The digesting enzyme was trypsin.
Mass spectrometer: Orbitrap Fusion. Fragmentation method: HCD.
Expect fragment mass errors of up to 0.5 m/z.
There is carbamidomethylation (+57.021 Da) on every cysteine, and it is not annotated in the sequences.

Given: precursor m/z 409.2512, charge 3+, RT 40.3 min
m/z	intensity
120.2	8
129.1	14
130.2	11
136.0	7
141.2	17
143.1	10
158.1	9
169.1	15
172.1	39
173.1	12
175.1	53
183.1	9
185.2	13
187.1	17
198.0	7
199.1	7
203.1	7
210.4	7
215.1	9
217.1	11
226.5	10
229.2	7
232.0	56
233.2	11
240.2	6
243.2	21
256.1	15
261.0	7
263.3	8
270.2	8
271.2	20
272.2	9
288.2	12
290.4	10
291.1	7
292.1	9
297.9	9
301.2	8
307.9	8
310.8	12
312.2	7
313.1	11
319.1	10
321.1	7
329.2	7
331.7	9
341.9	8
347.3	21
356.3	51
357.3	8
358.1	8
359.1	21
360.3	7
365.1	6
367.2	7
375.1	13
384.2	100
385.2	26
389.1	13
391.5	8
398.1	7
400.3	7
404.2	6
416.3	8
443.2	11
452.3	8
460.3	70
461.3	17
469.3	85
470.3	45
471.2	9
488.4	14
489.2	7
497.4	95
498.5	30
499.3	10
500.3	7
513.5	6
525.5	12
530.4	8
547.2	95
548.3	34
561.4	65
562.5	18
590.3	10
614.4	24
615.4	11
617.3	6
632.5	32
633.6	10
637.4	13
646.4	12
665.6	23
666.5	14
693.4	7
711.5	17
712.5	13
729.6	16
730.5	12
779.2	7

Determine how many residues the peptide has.
Residue count: 11.

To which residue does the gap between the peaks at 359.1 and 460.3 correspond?
The residue mass of threonine (T) is 101.0, which matches the gap of 101.2.

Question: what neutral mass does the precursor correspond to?
The value is 1224.732 Da, the product of (m/z − 1.00728) and 3.

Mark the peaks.
175.1 y1 +R | 288.2 y2 +L | 359.1 y3 +A | 460.3 y4 +T | 561.4 y5 +T | 632.5 y6 +A | 365.1 y7^2 +P | 497.4 b4 | 297.9 b5^2 +P | 367.2 b3-NH3 | 129.1 a1 | 356.3 a3 | 384.2 b3 or b7^2 | 360.3 y3+i | 461.3 y4+i | 498.5 b4+i | 562.5 y5+i | 633.6 y6+i

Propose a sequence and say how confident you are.
1. RLNIPATTALR (99%)

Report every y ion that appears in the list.
y1, y2, y3, y4, y5, y6 and y7.

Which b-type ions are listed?
b4 and b5.

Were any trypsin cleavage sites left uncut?
Cleavage did not occur after R1; the total is 1.